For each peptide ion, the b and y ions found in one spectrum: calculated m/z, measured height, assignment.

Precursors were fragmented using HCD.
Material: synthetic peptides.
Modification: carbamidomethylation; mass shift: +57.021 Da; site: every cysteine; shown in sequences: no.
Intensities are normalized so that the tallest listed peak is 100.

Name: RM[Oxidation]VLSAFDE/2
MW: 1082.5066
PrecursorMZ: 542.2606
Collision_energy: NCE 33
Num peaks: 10
148.0604 55 y1
258.6518 3 b4++
263.0874 68 y2
403.2122 8 b3
410.1558 7 y3
516.2963 23 b4
603.3283 26 b5
674.3654 100 b6
821.4338 47 b7
936.4608 29 b8

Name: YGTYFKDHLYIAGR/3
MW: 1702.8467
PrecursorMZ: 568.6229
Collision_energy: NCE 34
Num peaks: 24
175.1190 12 y1
221.0921 33 b2
232.1404 7 y2
303.1775 32 y3
322.1397 17 b3
346.7081 1 y6++
415.2376 13 y7++
416.2616 51 y4
472.7511 9 y8++
506.7298 9 b8++
536.7985 24 y9++
579.3250 100 y5
610.3328 46 y10++
691.8644 30 y11++
692.4090 35 y6
742.3882 15 y12++
770.8990 36 y13++
829.4679 20 y7
875.3934 2 b7
944.4948 22 y8
1012.4523 7 b8
1072.5898 8 y9
1125.5364 2 b9
1219.6582 4 y10

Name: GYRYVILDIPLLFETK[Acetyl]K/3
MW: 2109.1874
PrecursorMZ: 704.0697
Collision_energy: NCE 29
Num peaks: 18
147.1128 3 y1
317.2183 6 y2
418.2660 10 y3
433.2502 2 b7++
490.7636 9 b8++
509.3026 49 y8++
547.3086 14 y4
565.8446 2 y9++
639.3250 8 b5
694.3770 33 y5
752.4090 17 b6
807.4611 35 y6
865.4930 3 b7
920.5452 15 y7
980.5200 100 b8
1017.5979 65 y8
1093.6040 43 b9
1303.7408 3 b11

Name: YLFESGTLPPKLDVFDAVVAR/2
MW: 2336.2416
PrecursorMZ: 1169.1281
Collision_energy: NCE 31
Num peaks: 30
175.1190 5 y1
277.1547 8 b2
345.2245 2 y3
424.2231 3 b3
515.3300 15 y5
553.2657 4 b4
616.8535 2 y11++
640.2977 2 b5
665.3799 4 y12++
713.9062 43 y13++
777.4254 2 y7
798.3668 4 b7
849.4828 2 y16++
876.4938 9 y8
892.9989 6 y17++
911.4509 2 b8
957.5202 3 y18++
991.5208 4 y9
1031.0544 7 y19++
1087.5964 2 y20++
1104.6047 7 y10
1232.6997 3 y11
1329.7526 12 y12
1426.8053 100 y13
1461.7625 2 b13
1539.8893 7 y14
1640.9370 2 y15
1697.9585 5 y16
1784.9905 4 y17
1822.9261 1 b16

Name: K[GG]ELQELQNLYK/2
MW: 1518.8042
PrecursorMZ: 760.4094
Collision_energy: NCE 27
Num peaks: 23
147.1128 15 y1
310.1761 37 y2
372.1878 44 b2
423.2602 11 y3
485.2718 42 b3
492.2614 2 b7++
537.3031 24 y4
549.2829 7 b8++
605.8250 9 b9++
613.3304 20 b4
665.3617 26 y5
687.3566 2 b10++
742.3730 33 b5
778.4457 34 y6
855.4570 16 b6
907.4883 45 y7
983.5156 14 b7
1035.5470 53 y8
1097.5586 9 b8
1148.6310 100 y9
1210.6426 20 b9
1277.6736 21 y10
1373.7059 9 b10